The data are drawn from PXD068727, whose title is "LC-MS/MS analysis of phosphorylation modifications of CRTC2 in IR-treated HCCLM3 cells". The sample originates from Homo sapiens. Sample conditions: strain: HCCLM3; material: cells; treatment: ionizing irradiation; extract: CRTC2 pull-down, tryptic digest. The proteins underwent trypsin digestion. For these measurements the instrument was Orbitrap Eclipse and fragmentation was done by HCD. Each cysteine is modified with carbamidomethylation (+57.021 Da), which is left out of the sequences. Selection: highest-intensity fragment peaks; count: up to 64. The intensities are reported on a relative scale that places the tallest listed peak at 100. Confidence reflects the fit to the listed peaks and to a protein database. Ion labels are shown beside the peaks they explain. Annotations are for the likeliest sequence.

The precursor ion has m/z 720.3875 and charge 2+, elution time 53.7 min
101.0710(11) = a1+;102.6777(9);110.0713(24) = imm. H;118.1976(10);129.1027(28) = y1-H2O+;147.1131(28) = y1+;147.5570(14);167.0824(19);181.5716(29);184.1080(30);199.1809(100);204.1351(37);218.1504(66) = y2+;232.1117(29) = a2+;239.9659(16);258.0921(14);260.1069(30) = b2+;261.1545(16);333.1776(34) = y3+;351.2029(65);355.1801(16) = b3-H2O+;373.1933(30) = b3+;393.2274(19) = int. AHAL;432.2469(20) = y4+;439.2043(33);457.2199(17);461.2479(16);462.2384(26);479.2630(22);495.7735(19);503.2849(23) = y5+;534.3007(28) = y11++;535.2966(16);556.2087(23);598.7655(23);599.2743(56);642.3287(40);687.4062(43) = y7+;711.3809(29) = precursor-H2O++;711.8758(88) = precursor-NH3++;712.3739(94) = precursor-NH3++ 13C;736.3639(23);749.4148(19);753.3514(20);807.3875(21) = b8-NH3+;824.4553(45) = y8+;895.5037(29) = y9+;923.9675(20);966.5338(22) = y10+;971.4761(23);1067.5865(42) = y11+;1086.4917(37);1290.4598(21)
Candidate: QMLTAAHALAVDAK
Match confidence: confident
Formula: C62H106N18O19S | Mass error: +0.1 ppm | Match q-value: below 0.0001 | Precursor neutral mass: 1438.760 Da | Stretches of unproven order: Q1-M2, A8-L9
Probably mixed in: LIQDSNQYQFGK/2 at m/z 720.86, with 204.1351 [y2+]; 351.2029 [y3+]; 479.2630 [y4+]; 642.3287 [y5+]; 1086.4917 [y9+]